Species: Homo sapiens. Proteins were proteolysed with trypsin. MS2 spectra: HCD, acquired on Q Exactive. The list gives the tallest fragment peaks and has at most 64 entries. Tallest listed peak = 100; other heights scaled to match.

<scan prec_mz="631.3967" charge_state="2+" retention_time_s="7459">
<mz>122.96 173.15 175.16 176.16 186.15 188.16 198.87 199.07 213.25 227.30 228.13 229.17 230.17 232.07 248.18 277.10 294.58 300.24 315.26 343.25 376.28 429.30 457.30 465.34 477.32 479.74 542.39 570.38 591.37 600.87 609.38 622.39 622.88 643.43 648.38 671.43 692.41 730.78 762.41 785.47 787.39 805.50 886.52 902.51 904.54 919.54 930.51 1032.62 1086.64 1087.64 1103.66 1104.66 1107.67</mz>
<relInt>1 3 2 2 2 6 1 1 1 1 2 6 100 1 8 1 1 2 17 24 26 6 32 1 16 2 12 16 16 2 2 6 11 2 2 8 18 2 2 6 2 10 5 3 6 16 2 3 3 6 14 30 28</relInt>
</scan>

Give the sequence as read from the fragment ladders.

Converting the precursor at m/z 631.3967 (2+) to neutral mass gives 1260.779 Da.

y series from the C-terminal end, starting value H2O + H+ (19.018):
y1 376.28: +357.26 = K(+229.16)
y2 477.32: +101.04 = T
y3 591.37: +114.05 = N
y4 692.41: +101.04 = T
y5 805.50: +113.09 = L/I
y6 919.54: +114.04 = N
Step from the last y ion to MH+: 342.25 = L/I with the terminal +229.16

Reading from the N-terminal end, the b series starts at a proton (1.007):
b1 343.25: +342.24 = L/I with the terminal +229.16
b2 457.30: +114.05 = N
b3 570.38: +113.08 = L/I
b4 671.43: +101.05 = T
b5 785.47: +114.04 = N
b6 886.52: +101.05 = T
Whole peptide (MH+, less water) minus the last b ion: 357.26 = K(+229.16)

Calculated mass 1260.781 Da; matched peptide [TMT6plex]-LNLTNTK[TMT6plex]. Caveat: nothing in these steps tells L from I.

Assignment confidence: 0.99
Interpreted peaks: 230.17 (intact tag), 457.30 (b2), 376.28 (y1), 343.25 (b1), 692.41 (y4), 315.26 (a1), 591.37 (y3), 919.54 (y6), 477.32 (y2), 570.38 (b3), 542.39 (a3), 622.88 (precursor-NH3++), 805.50 (y5), 671.43 (b4), 785.47 (b5), 429.30 (a2), 622.39 (precursor-H2O++), 886.52 (b6), 902.51 (y6-NH3), 643.43 (a4), 228.13 (internal NL)